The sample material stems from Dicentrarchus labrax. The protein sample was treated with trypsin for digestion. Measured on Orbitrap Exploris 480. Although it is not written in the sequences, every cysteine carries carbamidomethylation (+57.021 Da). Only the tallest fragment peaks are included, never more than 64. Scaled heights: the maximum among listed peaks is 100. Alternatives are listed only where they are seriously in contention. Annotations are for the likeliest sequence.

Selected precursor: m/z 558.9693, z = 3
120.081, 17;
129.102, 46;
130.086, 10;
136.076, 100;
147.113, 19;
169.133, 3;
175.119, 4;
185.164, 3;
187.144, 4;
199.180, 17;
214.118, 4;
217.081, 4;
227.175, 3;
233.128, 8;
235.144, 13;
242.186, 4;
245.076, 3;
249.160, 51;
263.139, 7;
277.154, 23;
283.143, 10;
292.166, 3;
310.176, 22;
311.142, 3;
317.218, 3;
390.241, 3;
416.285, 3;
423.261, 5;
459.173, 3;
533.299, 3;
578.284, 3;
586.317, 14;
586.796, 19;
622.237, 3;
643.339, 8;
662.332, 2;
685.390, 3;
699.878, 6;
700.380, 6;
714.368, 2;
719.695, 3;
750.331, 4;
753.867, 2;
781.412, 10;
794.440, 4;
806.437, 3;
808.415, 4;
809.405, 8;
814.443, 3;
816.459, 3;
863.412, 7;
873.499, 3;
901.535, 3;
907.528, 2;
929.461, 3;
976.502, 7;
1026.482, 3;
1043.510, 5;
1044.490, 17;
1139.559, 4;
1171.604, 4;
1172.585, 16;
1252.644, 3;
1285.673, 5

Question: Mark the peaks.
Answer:
y1 +K: 147.113
y2 +Y: 310.176
y3 +I: 423.261
y5 +VY: 685.390
y6 +Q[Deamidated]: 814.443
y7 +D: 929.461
y8 +D: 1044.490
y9 +K: 1172.585
y9^2: 586.796
y10 +I: 1285.673
y10^2: 643.339
y11^2 +L: 699.878
y12^2 +Y: 781.412
b2 +IY: 277.154
b3 +L: 390.241
b10: 1252.644
y1-H2O: 129.102
y1-NH3: 130.086
y2-H2O: 292.166
y8-H2O: 1026.482
y9-NH3^2: 578.284
a2: 249.160
internal LI-CO: 199.180
internal DQ[Deamidated]-CO: 217.081
internal LI: 227.175
internal VY-CO: 235.144
internal IK: 242.186
internal DQ[Deamidated]: 245.076
internal VY: 263.139
internal DDQ[Deamidated]V: 459.173
Imm-Y: 136.076
y11^2 M+1: 700.380

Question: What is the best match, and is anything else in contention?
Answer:
* IYLIKDDQ[Deamidated]VYIYK (0.98)

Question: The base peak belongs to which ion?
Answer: That's Imm-Y at m/z 136.076, in other words the immonium ion of tyrosine.

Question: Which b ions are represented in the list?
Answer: b2, b3 and b10.